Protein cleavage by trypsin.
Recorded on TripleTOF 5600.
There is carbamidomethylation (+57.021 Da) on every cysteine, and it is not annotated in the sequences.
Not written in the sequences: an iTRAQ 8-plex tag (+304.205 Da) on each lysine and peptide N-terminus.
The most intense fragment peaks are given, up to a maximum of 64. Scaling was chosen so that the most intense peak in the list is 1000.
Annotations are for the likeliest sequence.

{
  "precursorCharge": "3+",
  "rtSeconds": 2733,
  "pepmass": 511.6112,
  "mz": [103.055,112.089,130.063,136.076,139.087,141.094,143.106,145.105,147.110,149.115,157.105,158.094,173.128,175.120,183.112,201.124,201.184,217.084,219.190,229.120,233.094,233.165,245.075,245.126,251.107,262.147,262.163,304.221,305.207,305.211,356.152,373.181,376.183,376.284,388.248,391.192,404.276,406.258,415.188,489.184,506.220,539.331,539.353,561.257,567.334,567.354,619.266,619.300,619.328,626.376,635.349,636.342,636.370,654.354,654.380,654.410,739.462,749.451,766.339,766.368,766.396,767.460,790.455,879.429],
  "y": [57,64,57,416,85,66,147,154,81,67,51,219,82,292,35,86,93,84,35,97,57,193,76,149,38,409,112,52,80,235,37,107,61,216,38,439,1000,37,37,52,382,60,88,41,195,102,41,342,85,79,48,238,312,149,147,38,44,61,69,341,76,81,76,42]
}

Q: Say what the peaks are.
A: y_1 +R (175.120) | y_2 +S (262.147) | y_3 +E (391.192) | y_4 +D (506.220) | y_5 +L (619.300) | y_6 +F (766.368) | b_1 +V (404.276) | b_2 +Y (567.354) | b_3 +S (654.380) | b_4 +L (767.460) | y_1-NH3 (158.094) | y_2-NH3 (245.126) | y_3-H2O (373.181) | y_4-NH3 (489.184) | b_3-H2O (636.370) | b_4-H2O (749.451) | a_1 (376.284) | a_2 (539.353) | a_3 (626.376) | a_4 (739.462) | SL-CO internal (173.128) | SL-H2O internal (183.112) | SL internal (201.124) | DE internal (245.075) | FLD internal (376.183) | Imm-Y (136.076) | tag ion (305.211)

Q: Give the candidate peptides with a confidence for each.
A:
1) VYSLFLDESR	99%

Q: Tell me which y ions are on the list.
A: y1, y2, y3, y4, y5 and y6.

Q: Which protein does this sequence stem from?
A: RuvB-like helicase (RUVBL2, A0ABI7YDC1), residues 429 to 438.